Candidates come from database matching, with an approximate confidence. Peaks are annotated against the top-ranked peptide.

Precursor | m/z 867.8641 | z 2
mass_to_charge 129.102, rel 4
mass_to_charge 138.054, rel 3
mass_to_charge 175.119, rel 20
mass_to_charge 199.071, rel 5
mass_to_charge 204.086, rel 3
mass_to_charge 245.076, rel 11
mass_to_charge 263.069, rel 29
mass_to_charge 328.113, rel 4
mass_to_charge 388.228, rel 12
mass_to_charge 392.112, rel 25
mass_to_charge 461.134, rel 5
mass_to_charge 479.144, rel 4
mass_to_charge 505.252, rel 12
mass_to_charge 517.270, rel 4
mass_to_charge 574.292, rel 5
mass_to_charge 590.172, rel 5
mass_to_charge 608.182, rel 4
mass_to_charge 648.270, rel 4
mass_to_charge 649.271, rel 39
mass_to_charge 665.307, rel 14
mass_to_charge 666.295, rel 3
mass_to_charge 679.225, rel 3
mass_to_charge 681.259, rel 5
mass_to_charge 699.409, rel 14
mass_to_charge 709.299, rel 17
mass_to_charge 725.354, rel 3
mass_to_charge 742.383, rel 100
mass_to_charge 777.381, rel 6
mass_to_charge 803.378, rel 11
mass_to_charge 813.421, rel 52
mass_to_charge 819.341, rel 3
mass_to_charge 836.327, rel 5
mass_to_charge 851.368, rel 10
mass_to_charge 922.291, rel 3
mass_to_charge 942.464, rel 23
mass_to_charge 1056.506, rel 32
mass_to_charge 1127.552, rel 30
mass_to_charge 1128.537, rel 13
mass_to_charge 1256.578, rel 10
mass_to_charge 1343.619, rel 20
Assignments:
* 175.119 = y1 +R
* 388.228 = y4 +AAA
* 517.270 = y5 +E
* 574.292 = y6 +G
* 742.383 = y8 +PA
* 813.421 = y9 +A
* 942.464 = y10 +E
* 1056.506 = y11 +N
* 1127.552 = y12 +A
* 1256.578 = y13 +E
* 1343.619 = y14 +S
* 263.069 = b2 +M(ox)D
* 392.112 = b3 +E
* 479.144 = b4 +S
* 608.182 = b5 +E
* 679.225 = b6 +A
* 725.354 = y8-NH3
* 199.071 = b2-CH4SO
* 328.113 = b3-CH4SO
* 461.134 = b4-H2O
* 590.172 = b5-H2O
* 245.076 = int(DE)
Shortlist:
1. M(ox)DESEANEAPAGEAAAR	0.99
Molecular formula: C67H107N21O31S | Calculated monoisotopic mass: 1733.7163 Da | Precursor mass error: -1.5 ppm | Taxon: Mus musculus

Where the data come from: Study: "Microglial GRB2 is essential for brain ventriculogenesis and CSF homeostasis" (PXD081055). The sample was sourced from Mus musculus. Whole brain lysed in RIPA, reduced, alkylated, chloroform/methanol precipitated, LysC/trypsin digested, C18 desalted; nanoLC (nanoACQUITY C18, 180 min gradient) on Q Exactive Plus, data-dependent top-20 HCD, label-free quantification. Sample conditions: material: whole brain; genotype: wild type (Grb2 fl/fl control). The digest was prepared with trypsin. Acquisition: HCD on Q Exactive Plus.